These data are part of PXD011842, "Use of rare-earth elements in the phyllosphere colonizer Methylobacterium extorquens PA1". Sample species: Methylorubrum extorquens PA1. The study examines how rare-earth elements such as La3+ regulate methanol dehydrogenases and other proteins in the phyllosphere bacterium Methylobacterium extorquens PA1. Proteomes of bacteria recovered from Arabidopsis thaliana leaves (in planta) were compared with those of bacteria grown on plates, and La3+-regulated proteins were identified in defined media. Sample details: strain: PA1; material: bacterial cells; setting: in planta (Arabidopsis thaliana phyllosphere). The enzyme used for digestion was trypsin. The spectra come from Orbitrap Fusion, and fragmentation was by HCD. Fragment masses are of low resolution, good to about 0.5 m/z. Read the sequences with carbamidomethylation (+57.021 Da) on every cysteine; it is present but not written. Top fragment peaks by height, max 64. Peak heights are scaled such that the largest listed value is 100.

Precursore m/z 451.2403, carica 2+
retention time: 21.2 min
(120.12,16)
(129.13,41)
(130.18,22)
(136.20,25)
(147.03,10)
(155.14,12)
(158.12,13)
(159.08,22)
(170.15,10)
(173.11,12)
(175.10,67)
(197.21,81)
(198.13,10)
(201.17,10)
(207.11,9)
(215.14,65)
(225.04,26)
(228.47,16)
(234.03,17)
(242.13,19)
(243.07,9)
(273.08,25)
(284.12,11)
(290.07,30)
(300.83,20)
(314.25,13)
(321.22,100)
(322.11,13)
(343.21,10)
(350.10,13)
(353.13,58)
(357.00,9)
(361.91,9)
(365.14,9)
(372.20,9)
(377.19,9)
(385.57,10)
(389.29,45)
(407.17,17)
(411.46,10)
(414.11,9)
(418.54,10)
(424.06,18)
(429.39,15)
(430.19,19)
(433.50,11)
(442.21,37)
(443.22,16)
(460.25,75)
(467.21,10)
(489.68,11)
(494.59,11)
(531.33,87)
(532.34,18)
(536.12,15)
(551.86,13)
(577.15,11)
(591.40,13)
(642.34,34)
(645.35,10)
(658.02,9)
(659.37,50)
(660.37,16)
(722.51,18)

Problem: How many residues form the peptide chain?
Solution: Residue count: 8.

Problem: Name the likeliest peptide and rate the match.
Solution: ELQAAVDR - 0.99

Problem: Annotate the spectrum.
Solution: 175.10 y1; 290.07 y2; 389.29 y3; 460.25 y4; 531.33 y5; 659.37 y6; 158.12 y1-NH3; 273.08 y2-NH3; 372.20 y3-NH3; 225.04 b2-H2O; 353.13 b3-H2O; 215.14 a2; 343.21 a3; 532.34 y5 isotope; 660.37 y6 isotope

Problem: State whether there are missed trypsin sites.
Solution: No missed sites.

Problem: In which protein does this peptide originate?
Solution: Flagellar motor protein MotB (Modular protein) (TK0001_3509, A0A2N9ARY2), residues 257 to 264 (other genes whose proteins hold it: 2).

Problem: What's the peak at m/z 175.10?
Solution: m/z 175.10 = y1; the last residue (R), charge 1+.